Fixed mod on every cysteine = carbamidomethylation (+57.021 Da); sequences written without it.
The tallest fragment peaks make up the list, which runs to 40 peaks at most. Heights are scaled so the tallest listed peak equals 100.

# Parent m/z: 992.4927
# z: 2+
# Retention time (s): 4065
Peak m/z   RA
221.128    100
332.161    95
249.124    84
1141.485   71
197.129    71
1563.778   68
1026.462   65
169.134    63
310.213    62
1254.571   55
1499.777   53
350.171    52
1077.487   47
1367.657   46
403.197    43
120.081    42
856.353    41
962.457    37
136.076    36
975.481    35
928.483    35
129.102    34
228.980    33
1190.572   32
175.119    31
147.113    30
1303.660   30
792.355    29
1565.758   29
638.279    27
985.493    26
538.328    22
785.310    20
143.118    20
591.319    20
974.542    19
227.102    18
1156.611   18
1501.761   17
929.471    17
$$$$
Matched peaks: y1 = 147.113 | y6 = 638.279 | y7 = 785.310 | y8 = 856.353 | y10 = 1026.462 | y11 = 1141.485 | y12 = 1254.571 | y13 = 1367.657 | y15 = 1563.778 | b2 = 249.124 | b3 = 350.171 | y1-H2O = 129.102 | y8-CH4SO = 792.355 | y10-CH4SO = 962.457 | y11-CH4SO = 1077.487 | y12-CH4SO = 1190.572 | y13-CH4SO = 1303.660 | y15-CH4SO = 1499.777 | b3-H2O = 332.161 | b4-H2O = 403.197 | a2 = 221.128 | internal PV-CO = 169.134 | internal PV = 197.129 | internal PVL = 310.213 | internal PVLID = 538.328 | imm(F) = 120.081
Candidate sequences:
- TFTAPVLIDGIAM[Oxidation]GSESMK (secure)
Mods: oxidation on M13
Calculated mass: 1982.9693 Da
Mass error: +0.8 ppm
Matched intensity: 79%
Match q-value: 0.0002
Measured neutral mass: 1982.971 Da

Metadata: The sample: organism: Metallosphaera javensis; material: whole cells; treatment: none (host monoculture). Proteins were subjected to digestion with trypsin. Fragment spectra were generated by HCD and measured on Orbitrap Exploris 480.